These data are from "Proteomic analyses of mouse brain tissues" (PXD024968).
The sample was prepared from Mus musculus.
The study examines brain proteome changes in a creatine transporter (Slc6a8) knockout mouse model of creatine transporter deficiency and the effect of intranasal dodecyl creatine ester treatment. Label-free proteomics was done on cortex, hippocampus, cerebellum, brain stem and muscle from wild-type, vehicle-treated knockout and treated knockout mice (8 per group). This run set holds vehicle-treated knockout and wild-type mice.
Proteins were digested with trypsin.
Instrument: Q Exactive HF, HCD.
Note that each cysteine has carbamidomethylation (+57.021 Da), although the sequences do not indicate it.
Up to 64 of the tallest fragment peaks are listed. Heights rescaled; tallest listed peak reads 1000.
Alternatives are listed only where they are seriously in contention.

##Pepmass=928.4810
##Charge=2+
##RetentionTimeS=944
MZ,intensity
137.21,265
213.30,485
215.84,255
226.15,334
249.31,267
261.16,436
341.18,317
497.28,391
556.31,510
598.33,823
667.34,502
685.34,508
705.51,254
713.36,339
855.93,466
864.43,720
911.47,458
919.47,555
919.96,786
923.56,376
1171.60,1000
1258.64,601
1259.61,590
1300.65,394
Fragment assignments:
y2 +NK 261.16
y4 +HV 497.28
y5 +T 598.33
y6 +D 713.36
y10 1171.60
y11 +E 1300.65
y15^2 864.43
b2 +KP 226.15
b3 +D 341.18
b5 +SK 556.31
b6 +E 685.34
b11 1258.64
y15-NH3^2 855.93
b6-H2O 667.34
precursor-H2O^2 919.47
precursor-NH3^2 919.96
Potential peptides:
1. KPDSKEPVVYDTHVNK (99%)
Mods: none
Calculated monoisotopic mass: 1854.9476 Da
Precursor mass error: -0.1 ppm
Matched intensity: 75%
Bond coverage: 9 of 15
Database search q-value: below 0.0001
From protein: Titin (Ttn, A2ASS6)
Protein positions: 17946-17961
Species: Mus musculus
Precursor neutral mass: 1854.947 Da
Residues whose order the peaks leave open: S4-K5, P7-Y10, H13-V14, N15-K16